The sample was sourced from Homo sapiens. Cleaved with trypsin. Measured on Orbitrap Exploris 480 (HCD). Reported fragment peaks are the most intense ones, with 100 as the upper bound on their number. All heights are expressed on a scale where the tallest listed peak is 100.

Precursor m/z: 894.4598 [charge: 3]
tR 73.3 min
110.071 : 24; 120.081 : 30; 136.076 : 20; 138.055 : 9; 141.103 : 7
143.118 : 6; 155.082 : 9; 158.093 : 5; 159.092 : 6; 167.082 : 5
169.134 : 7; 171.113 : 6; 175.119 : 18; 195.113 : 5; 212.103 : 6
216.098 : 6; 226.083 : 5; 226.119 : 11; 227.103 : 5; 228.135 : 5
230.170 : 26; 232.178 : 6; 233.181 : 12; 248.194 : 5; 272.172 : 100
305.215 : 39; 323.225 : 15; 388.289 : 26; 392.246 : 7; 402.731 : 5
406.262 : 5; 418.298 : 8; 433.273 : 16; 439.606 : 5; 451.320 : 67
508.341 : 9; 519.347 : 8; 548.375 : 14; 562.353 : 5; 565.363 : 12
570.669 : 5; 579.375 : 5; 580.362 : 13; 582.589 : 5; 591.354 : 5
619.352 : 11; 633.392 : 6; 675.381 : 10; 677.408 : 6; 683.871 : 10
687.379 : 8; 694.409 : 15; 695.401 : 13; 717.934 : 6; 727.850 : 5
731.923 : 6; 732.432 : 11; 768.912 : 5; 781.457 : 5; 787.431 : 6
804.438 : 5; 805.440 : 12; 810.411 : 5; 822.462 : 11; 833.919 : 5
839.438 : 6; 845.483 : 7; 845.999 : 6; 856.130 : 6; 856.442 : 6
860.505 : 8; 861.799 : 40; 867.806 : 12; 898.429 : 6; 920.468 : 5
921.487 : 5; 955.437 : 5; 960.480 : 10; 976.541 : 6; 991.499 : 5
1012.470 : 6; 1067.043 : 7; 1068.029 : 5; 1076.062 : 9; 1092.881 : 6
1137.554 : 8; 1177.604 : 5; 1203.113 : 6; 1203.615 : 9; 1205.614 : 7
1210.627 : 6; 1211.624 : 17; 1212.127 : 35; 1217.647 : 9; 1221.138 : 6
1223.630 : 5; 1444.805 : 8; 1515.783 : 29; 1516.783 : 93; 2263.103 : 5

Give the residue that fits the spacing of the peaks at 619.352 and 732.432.
They sit 113.080 apart, and that matches leucine or isoleucine (L/I) (residue mass 113.084).

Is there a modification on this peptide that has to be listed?
Yes, report a TMTpro tag on the N-terminus, phosphorylation on S11 and a TMTpro tag on K16.

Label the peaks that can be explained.
451.320 [y_1], 565.363 [y_2], 433.273 [b_1], 619.352 [b_2], 732.432 [b_3], 1217.647 [b_7], 687.379 [b_8^2], 768.912 [b_9^2], 976.541 [y_6-H3PO4], 683.871 [y_9-H3PO4^2], 1076.062 [y_15-H3PO4^2], 960.480 [b_13-H3PO4^2], 1067.043 [b_15-H3PO4^2], 591.354 [a_2], 861.799 [parent-H3PO4^3], 136.076 [immonium Y], 159.092 [immonium W], 305.215 [tag ion]

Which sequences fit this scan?
(tmtpro)-QWLQEIDRYAS(ph)ENVNK(tmtpro)
Posterior probability: 0.99
Other possibilities: none

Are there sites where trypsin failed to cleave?
1 altogether: after R8.

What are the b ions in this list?
b1, b2, b3, b7, b8 and b9.

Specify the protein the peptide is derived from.
Ras-related protein Rab-1A (RAB1A, P62820), residues 104 to 119; it is shared, with other genes numbering 1.